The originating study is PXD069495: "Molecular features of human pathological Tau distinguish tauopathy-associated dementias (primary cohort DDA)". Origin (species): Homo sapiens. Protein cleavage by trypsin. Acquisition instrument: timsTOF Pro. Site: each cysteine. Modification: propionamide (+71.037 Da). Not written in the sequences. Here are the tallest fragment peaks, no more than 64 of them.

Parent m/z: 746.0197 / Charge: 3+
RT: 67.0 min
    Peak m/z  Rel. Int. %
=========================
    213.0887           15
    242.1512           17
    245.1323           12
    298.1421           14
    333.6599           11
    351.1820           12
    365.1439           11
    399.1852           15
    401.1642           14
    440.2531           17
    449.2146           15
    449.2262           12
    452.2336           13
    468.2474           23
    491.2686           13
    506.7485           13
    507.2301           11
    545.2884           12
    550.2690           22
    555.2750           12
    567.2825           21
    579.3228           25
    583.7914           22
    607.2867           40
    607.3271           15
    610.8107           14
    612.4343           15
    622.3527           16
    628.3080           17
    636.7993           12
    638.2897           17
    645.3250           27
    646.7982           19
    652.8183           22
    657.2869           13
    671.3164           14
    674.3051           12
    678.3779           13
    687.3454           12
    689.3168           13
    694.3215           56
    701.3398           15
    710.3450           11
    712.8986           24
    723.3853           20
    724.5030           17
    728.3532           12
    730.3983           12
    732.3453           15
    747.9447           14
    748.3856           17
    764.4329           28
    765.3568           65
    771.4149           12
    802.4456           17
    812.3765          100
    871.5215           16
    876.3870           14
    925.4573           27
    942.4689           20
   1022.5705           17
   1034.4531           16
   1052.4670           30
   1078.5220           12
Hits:
1. PAADLSEQISTAGTEASGTGNMK (probable)
Molecular formula: C90H150N26O38S
Precursor mass error: +2.1 ppm
Explained intensity: 35%
Precursor neutral mass: 2235.037 Da
Stretches of unproven order: P1-L5, E7-Q8, S10-A12, G13-E15, G20-K23
Fragment annotation: 440.2531 -> a5; 449.2146 -> y4; 468.2474 -> b5; 550.2690 -> y5; 555.2750 -> b6; 607.2867 -> y6; 694.3215 -> y7; 765.3568 -> y8; 812.3765 -> b8; 876.3870 -> y9-18; 925.4573 -> b9; 1034.4531 -> y11-18; 1052.4670 -> y11